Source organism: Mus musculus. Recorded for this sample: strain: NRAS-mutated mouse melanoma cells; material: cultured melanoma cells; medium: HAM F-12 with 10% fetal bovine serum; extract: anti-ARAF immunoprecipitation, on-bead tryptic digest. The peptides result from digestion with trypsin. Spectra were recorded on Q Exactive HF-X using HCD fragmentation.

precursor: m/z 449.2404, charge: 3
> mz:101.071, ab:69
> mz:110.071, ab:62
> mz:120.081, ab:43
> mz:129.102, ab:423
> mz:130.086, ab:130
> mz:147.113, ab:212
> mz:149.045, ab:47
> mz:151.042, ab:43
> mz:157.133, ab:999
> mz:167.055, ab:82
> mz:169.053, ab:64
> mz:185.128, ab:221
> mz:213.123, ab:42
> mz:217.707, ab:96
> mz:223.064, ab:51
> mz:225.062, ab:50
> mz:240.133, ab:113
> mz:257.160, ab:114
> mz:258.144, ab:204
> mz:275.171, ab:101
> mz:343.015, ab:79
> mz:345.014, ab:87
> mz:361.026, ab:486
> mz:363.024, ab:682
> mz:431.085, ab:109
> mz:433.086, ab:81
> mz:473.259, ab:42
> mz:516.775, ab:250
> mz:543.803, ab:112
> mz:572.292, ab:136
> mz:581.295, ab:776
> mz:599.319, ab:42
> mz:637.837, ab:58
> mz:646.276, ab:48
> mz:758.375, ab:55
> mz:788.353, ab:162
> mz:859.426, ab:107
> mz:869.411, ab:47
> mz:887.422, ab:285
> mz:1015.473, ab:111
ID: AIESSARDAAVQK (99%)
Mods: none | Theoretical neutral mass: 1344.6997 Da | From protein: YEATS domain-containing protein 2 (Yeats2, Q3TUF7) | Precursor neutral mass: 1344.699 Da
Annotated peaks:
101.07,imm. Q
129.10,y1-18
130.09,y1-17
147.11,y1
157.13,a2
185.13,b2
257.16,y2-18
258.14,y2-17
275.17,y2
473.26,y9(2+)
516.78,y10(2+)
572.29,y11-18(2+)
581.30,y11(2+)
637.84,y12(2+)